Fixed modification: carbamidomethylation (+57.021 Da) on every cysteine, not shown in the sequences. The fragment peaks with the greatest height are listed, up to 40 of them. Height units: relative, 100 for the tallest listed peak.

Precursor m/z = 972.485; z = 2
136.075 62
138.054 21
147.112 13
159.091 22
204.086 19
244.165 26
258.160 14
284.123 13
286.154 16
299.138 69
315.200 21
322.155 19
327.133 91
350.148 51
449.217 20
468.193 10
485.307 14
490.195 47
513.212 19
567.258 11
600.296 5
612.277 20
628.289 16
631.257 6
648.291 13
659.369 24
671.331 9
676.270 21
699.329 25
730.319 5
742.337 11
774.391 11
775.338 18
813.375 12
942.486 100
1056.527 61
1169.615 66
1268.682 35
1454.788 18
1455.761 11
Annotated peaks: 147.11 y1, 244.17 y2, 315.20 y3, 485.31 y5, 659.37 y7, 774.39 y8, 942.49 y10, 1056.53 y11, 1169.62 y12, 1268.68 y13, 327.13 b2, 490.20 b3, 676.27 b4, 775.34 b5, 299.14 a2, 258.16 int(WV-CO), 284.12 int(PAD), 286.15 int(WV), 322.16 int(YW-CO), 350.15 int(YW), 449.22 int(YWV), 513.21 int(YYW), 612.28 int(YYWV), 136.08 Imm-Y, 159.09 Imm-W
Peptide: YYYWVINPADSSGIAPK
Match probability: 99%
Not ruled out: none close
PTMs: none
Formula: C93H130N20O26
Intensity explained: 82%
Cleavages seen: 12 of 16
Protein match: Neurobeachin (Nbea, Q9EPN1)
Protein positions: 639-655
Stretches of unproven order: P8-A9, G13-I14

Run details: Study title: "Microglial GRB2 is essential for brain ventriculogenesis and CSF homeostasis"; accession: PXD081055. Organism of origin: Mus musculus. Experimental condition: material: whole brain; genotype: wild type (Grb2 fl/fl control). Digested with trypsin. The peptide ions were fragmented by HCD; the mass spectrometer was Q Exactive Plus.